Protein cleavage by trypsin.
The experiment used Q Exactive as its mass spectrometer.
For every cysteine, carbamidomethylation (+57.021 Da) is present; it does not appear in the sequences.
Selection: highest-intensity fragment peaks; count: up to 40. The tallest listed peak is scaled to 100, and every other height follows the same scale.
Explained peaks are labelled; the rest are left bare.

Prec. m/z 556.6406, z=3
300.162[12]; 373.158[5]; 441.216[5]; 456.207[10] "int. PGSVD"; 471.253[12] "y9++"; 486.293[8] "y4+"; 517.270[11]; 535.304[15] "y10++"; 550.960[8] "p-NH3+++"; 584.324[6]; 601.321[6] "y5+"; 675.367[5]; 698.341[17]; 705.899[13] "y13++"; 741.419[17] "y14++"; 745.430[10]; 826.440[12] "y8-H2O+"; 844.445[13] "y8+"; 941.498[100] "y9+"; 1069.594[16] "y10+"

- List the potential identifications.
  * WADLIKPGSVDIEPK - 0.99

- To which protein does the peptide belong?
  Photosystem I chlorophyll a/b-binding protein 6, chloroplastic (LHCA6, Q8LCQ4), residues 169 to 183; the same sequence is also encoded elsewhere (other genes: 1).

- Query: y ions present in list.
  y4, y5, y8, y9, y10, y13 and y14.

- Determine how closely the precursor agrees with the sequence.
  Theoretical m/z = 556.6383, thus error = +4.2 ppm.

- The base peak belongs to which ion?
  Ion: y9+. m/z: 941.498. Corresponds to the last 9 residues (PGSVDIEPK), charge 1+.